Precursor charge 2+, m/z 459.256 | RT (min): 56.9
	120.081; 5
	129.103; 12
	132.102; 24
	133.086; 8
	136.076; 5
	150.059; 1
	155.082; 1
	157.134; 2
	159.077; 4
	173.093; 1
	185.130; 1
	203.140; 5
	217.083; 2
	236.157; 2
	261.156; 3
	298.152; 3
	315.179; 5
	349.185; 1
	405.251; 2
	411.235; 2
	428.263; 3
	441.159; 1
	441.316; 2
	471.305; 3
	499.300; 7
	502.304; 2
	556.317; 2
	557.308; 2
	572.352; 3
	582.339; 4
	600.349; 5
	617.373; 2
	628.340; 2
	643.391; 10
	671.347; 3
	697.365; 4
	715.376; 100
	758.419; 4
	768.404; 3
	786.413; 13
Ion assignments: 132.10: y1 | 155.08: internal AT-18 | 159.08: b2 | 173.09: internal AT | 185.13: y2-18 | 203.14: y2 | 217.08: internal TD | 298.15: b3-17 | 315.18: b3 | 349.19: b7-18(2+) | 411.24: b4-17 | 428.26: b4 | 471.31: a5 | 499.30: b5 | 572.35: a6 | 582.34: b6-18 | 600.35: b6 | 697.37: b7-18 | 715.38: b7 | 758.42: a8 | 768.40: b8-18 | 786.41: b8
Peptide: SARLATDAL (prob. 0.99)
Chemical formula: C38H68N12O14; Calculated monoisotopic mass: 916.4978 Da; Backbone bonds with an ion: 7 of 8; Organism: Homo sapiens; Measured neutral mass: 916.497 Da; Order not fixed by the main ion series: S1-A2

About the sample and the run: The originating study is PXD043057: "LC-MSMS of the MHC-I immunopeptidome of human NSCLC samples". This one is from Homo sapiens. Frozen tumor tissue homogenized in CHAPS lysis buffer; MHC I complexes immunoprecipitated with W6/32 antibody beads, acid-eluted, peptides desalted on C18 stage tips; label-free nanoLC-MS/MS (C18, positive mode) on Q Exactive HF or Orbitrap Exploris 480. The sample: material: lung tumor tissue; clinical group: non-small cell lung carcinoma; extract: MHC class I immunoprecipitation (W6/32), eluted peptides. Prep note: protease digestion skipped.